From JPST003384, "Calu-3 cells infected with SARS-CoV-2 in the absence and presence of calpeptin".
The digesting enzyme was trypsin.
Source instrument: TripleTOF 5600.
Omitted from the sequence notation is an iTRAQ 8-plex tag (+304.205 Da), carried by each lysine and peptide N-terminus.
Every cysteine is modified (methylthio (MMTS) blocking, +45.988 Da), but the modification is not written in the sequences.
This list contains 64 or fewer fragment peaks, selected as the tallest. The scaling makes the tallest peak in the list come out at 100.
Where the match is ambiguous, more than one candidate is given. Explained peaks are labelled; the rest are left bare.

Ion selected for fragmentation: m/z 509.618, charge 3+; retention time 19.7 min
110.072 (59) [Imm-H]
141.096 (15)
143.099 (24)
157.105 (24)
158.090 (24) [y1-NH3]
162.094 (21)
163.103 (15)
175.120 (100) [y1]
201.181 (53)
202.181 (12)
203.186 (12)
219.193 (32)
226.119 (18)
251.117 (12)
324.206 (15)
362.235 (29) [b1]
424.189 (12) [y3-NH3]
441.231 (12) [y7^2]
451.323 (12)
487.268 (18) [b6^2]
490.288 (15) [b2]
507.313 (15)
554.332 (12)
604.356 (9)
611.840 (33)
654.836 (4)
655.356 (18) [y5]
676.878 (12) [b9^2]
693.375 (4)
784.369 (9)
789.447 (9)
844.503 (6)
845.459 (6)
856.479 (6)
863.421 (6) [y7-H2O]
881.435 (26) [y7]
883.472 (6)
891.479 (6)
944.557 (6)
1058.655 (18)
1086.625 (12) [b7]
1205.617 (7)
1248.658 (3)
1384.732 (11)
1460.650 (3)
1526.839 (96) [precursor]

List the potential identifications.
GQRPETLHER
Confidence: 99%

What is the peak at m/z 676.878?
m/z 676.878 corresponds to b9^2, i.e. the first 9 residues (GQRPETLHE), charge 2+.

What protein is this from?
Sigma intracellular receptor 2 (TMEM97, Q5BJF2), residues 131 to 140.

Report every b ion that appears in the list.
b1, b2, b6, b7 and b9.